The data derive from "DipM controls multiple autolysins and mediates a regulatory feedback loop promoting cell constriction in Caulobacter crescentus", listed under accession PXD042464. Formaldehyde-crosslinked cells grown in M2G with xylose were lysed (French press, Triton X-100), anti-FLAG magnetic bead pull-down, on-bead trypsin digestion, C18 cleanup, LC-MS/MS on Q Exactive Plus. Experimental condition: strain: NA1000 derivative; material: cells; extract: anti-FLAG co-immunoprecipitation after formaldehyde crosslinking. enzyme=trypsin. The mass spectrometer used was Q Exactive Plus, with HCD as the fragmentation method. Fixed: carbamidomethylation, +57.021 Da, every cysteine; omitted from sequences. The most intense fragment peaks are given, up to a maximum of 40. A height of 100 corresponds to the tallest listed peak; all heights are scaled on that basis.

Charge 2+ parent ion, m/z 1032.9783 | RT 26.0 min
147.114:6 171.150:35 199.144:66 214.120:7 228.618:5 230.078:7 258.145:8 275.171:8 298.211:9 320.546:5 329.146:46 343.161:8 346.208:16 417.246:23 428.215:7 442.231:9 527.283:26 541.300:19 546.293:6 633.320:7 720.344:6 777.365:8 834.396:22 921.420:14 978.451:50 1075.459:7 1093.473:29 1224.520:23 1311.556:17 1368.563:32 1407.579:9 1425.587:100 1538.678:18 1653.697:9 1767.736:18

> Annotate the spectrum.
m/z 147.114: y1+
m/z 275.171: y2+
m/z 346.208: y3+
m/z 417.246: y4+
m/z 546.293: y5+
m/z 633.320: y6+
m/z 720.344: y7+
m/z 777.365: y8+
m/z 834.396: y9+
m/z 921.420: y10+
m/z 978.451: y11+
m/z 1093.473: y12+
m/z 1224.520: y13+
m/z 1311.556: y14+
m/z 1368.563: y15+
m/z 1425.587: y16+
m/z 1538.678: y17+
m/z 1653.697: y18+
m/z 1767.736: y19+
m/z 199.144: b2+
m/z 298.211: b3+
m/z 527.283: b5+
m/z 258.145: y2-NH3+
m/z 1075.459: y12-H2O+
m/z 1407.579: y16-H2O+
m/z 171.150: a2+
m/z 214.120: internal VN
m/z 230.078: internal ND
m/z 329.146: internal VND
m/z 343.161: internal NDL
m/z 428.215: internal VVND
m/z 442.231: internal VNDL

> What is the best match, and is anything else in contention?
1. VVVNDLGGSMDGSGGSSEAAQK - 0.99

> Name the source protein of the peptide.
Short-chain alcohol dehydrogenase (CCNA_02178, A0A0H3C9R0), residues 35 to 56.

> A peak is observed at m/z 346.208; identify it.
The peak at m/z 346.208 is the ion y3+, which here means the last 3 residues (AQK), charge 1+.

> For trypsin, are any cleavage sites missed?
Zero.